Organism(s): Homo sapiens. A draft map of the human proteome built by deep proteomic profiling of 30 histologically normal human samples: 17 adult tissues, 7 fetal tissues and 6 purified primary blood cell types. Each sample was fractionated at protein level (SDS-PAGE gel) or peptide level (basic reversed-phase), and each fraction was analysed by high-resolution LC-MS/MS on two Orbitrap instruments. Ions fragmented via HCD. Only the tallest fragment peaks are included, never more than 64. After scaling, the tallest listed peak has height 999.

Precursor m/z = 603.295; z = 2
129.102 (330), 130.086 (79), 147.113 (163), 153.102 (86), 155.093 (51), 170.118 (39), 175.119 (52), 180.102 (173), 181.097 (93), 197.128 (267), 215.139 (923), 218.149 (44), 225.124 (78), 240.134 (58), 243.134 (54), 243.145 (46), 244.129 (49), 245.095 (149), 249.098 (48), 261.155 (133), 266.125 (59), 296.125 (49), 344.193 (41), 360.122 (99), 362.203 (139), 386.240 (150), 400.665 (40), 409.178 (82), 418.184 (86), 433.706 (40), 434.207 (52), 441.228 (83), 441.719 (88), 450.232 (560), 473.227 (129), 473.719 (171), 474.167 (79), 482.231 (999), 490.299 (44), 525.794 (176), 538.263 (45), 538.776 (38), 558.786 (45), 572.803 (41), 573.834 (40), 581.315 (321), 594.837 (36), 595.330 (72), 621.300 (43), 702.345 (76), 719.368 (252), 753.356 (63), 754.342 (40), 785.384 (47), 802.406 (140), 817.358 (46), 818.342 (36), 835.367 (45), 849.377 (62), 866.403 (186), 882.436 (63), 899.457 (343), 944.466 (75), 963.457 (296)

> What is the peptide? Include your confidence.
ELPM(ox)DNKTNK (prob. 0.99)

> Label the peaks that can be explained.
mz,ion
129.10,y1-H2O
130.09,y1-NH3
147.11,y1
215.14,a2
225.12,b2-H2O
243.13,b2
243.15,y2-H2O
244.13,y2-NH3
245.10,int PM(ox)
261.16,y2
344.19,y3-H2O
360.12,int PM(ox)D
362.20,y3
433.71,y7++
450.23,y8-CH4SO++
473.72,y8-NH3++
474.17,int PM(ox)DN
482.23,y8++
490.30,y4
538.78,y9++
702.35,y6-NH3
719.37,y6
802.41,y7-CH4SO
849.38,y7-NH3
866.40,y7
899.46,y8-CH4SO
963.46,y8

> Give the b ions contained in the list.
b2.